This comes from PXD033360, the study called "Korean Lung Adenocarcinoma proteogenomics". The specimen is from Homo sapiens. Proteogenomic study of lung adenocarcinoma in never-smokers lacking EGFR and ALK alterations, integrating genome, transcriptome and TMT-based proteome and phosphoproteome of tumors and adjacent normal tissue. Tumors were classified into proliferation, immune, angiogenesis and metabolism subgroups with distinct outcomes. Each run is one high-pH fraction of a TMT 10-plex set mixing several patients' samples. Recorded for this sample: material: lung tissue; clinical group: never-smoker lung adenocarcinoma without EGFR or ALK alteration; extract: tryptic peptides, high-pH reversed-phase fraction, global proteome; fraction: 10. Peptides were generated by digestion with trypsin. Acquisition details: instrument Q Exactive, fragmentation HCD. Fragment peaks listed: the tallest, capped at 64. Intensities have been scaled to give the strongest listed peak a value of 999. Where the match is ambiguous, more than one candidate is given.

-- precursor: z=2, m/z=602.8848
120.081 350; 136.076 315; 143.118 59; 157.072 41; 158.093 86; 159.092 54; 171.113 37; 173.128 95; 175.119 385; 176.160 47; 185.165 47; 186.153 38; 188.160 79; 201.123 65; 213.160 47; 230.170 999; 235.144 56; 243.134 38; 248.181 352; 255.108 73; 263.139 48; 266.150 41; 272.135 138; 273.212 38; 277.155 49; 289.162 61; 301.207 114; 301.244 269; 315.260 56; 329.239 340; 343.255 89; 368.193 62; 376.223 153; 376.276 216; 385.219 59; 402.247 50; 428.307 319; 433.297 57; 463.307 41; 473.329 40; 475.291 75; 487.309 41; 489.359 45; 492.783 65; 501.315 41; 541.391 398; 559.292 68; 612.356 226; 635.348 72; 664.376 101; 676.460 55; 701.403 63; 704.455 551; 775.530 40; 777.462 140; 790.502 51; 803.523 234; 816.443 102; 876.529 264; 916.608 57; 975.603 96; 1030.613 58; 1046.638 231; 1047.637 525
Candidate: [TMT6plex]-VVLYVLNR
Confidence: very high
Molecular formula: C54[13C]4H98N13[15N]O13
Protein's organism: Homo sapiens
Measured neutral mass: 1203.755 Da
Order not shown by the fragments: none
Identified fragments: immonium Y 136.08, y(1)-NH3 158.09, y(1) 175.12, internal-VL-CO 185.17, internal-VL 213.16, intact tag 230.17, internal-YV-CO 235.14, internal-YV 263.14, y(2)-NH3 272.14, internal-LY 277.16, y(2) 289.16, a(1) 301.24, b(1) 329.24, internal-VLY 376.22, y(3)-NH3 385.22, y(3) 402.25, b(2) 428.31, internal-VLYV 475.29, y(4) 501.32, b(3) 541.39, y(5) 664.38, a(4) 676.46, b(4) 704.46, a(5) 775.53, y(6) 777.46, b(5) 803.52, y(7) 876.53, b(6) 916.61